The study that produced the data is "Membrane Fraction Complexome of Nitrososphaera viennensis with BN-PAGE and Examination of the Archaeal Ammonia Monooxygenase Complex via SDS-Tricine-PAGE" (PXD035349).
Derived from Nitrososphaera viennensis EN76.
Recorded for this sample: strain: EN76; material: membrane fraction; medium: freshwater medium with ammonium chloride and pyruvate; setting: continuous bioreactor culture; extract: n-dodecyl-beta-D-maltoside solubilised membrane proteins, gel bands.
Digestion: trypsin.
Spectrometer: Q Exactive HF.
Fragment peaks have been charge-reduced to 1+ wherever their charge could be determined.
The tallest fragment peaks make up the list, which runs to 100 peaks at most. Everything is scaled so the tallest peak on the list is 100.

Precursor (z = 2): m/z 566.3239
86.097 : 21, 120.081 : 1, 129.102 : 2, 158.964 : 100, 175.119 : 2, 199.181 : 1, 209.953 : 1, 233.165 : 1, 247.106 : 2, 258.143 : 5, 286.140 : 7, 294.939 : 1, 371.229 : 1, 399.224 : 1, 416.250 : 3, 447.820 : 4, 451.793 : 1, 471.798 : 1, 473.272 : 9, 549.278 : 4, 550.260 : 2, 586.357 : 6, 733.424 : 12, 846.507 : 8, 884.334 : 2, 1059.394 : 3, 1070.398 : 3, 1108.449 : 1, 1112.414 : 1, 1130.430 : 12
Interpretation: N[+0.9840]GIIFIGPTAK (confidence 95%)
PTMs: deamidation on N1 | Calculated monoisotopic mass: 1130.6336 Da | Precursor mass error: -0.3 ppm | Share of listed intensity explained: 35% | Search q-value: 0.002 | Source protein: Acetyl-CoA/propionyl-CoA carboxylase, biotin carboxylation subunit (accC, A0A060HJZ9) | Protein positions: 101-111 | Organism: Nitrososphaera viennensis
Peak labels:
86.097  imm L/I
120.081  imm F
129.102  y1-H2O+
258.143  a3+
286.140  b3+
371.229  a4+
399.224  b4+
416.250  y4+
473.272  y5+
586.357  y6+
733.424  y7+
846.507  y8+